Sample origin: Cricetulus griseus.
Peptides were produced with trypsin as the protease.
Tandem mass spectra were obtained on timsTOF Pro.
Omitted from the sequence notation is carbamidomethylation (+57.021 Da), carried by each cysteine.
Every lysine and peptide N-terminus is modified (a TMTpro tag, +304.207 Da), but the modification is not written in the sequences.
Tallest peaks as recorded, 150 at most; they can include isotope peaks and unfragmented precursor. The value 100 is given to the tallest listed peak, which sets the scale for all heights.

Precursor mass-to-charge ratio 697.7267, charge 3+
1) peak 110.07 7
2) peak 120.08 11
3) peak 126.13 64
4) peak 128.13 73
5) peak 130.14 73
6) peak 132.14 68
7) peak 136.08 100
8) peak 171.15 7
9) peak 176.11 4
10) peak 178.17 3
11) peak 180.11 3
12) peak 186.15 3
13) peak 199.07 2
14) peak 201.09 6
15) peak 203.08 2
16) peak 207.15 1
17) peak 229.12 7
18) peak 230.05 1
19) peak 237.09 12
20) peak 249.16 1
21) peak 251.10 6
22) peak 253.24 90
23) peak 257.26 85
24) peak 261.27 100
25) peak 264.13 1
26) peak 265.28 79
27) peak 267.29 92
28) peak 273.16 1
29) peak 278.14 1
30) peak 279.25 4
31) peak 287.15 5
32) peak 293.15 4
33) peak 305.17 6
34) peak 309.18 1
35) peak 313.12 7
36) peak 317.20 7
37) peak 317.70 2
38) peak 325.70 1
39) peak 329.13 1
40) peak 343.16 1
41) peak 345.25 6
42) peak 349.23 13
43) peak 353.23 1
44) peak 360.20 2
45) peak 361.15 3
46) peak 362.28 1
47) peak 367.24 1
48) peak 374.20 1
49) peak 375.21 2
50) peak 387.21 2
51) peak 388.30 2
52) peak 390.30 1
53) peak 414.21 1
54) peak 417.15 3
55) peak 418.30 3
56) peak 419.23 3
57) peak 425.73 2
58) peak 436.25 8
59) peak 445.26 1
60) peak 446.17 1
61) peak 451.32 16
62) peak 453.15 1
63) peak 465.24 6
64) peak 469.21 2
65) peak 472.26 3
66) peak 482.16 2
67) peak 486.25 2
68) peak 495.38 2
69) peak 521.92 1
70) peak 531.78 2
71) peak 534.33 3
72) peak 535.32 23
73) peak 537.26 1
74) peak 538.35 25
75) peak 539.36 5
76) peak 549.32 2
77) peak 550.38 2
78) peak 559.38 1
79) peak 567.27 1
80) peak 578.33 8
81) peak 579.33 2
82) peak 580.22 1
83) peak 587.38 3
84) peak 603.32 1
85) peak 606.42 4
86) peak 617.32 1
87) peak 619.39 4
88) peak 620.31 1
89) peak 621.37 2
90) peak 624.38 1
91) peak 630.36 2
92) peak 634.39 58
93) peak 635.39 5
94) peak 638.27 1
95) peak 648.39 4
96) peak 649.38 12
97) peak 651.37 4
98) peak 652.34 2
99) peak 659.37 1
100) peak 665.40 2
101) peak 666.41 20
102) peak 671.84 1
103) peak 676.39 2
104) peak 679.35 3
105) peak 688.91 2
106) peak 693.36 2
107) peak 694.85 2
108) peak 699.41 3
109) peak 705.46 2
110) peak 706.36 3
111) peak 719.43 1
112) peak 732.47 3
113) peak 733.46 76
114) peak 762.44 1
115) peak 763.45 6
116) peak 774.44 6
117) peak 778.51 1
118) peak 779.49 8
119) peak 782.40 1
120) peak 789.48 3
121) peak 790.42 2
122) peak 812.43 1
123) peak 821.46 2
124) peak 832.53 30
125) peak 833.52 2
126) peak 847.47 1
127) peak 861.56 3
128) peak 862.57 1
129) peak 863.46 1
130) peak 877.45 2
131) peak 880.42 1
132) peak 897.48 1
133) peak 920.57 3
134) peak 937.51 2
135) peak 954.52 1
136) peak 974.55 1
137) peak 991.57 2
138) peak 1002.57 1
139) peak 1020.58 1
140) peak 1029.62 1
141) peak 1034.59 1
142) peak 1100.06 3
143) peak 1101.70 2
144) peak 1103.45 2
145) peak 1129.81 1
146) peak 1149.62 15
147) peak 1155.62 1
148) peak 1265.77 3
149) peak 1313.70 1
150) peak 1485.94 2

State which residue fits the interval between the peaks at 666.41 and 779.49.
The gap equals 113.08 and corresponds to leucine or isoleucine (L/I), which has a residue mass of 113.08.

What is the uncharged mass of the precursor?
Neutral mass = 3 × (m/z − 1.00728) = 2090.158 Da.

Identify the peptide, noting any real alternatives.
MVVVVSDDYLQSK
How sure: 99%

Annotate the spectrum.
ion	m/z
y(1)+	451.32
y(2)+	538.35
y(3)+	666.41
y(4)+	779.49
b(1)+	436.25
b(2)+	535.32
b(3)+	634.39
b(4)+	733.46
b(5)+	832.53
b(7)+	1034.59
b(8)+	1149.62
y(3)-H2O+	648.39
y(3)-NH3+	649.38
a(4)+	705.46
immonium Y	136.08
reporter	126.13
reporter	128.13
reporter	130.14
reporter	132.14
b(3)+ iso1	635.39

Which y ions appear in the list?
y1, y2, y3 and y4.

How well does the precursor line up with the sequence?
The calculated m/z is 697.7266, so the error is +0.2 ppm.